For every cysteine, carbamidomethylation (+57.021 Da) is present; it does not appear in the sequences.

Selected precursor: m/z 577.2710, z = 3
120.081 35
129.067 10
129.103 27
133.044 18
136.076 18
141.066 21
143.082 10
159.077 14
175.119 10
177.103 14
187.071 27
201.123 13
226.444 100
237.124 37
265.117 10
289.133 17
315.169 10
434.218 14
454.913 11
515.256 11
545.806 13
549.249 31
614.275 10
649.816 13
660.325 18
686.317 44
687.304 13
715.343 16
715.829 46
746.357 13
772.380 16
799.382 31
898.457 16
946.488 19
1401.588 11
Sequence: ADIDECKVIHDVCR
Match confidence: secure, 99%
Modifications: only the fixed ones
Theoretical neutral mass: 1728.7923 Da
Error: -0.7 ppm
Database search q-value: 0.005
Species: Homo sapiens
Observed mass: 1728.791 Da
Termini: one end was not made by the enzyme
Residues whose order the peaks leave open: A1-D2, D4-K7, I9-H10, V12-C13
What each peak is: 175.119 = y1; 434.218 = y3; 549.249 = y4; 799.382 = y6; 898.457 = y7; 715.829 = y11 2+; 772.380 = y12 2+; 187.071 = b2; 159.077 = a2; 133.044 = Imm-C(cam)

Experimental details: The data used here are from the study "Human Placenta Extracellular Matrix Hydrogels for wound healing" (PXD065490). The sample was prepared from Homo sapiens. Experimental condition: material: decellularized placental extracellular matrix. Digest: trypsin. Note that the instrument was Orbitrap Exploris 480.